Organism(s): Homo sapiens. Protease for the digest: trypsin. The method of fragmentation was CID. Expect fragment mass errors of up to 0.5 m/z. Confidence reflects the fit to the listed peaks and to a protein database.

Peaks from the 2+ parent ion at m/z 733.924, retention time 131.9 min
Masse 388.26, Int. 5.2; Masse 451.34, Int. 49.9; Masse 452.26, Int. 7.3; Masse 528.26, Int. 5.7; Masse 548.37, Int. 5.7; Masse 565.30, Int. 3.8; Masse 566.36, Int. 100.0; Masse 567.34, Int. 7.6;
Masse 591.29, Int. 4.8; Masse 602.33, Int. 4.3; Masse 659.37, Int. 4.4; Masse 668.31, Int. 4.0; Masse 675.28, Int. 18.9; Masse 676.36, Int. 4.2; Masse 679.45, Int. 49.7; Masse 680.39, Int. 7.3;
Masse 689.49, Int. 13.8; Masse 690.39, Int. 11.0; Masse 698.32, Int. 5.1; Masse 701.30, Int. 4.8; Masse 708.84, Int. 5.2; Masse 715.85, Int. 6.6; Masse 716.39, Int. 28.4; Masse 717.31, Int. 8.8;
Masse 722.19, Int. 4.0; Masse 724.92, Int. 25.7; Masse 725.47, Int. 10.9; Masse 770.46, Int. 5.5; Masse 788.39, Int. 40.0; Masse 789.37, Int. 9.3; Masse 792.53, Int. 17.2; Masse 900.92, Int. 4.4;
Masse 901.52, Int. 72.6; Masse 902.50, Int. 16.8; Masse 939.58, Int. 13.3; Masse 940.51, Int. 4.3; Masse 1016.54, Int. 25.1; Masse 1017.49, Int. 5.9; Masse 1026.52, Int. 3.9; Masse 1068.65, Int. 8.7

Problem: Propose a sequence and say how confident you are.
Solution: DAVIEFLLDK[+304.2071]
Posterior probability: 99%

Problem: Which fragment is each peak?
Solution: y2 = 566.36, b8 = 901.52, y1 = 451.34, y3 = 679.45, b7 = 788.39, precursor-H2O²⁺ = 724.92, b9 = 1016.54, b6 = 675.28, y4 = 792.53, b8 isotope = 902.50, y5 = 939.58, b7 isotope = 789.37, y6 = 1068.65, y2 isotope = 567.34, y3 isotope = 680.39, y1 isotope = 452.26, b9 isotope = 1017.49, b5 = 528.26, y2-H2O = 548.37, b7-H2O = 770.46, y7²⁺ = 591.29, y5 isotope = 940.51, b6 isotope = 676.36

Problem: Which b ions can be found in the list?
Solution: b5, b6, b7, b8 and b9.

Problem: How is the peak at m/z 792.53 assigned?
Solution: The identity of the m/z 792.53 peak is y4: the last 4 residues (LLDK), charge 1+.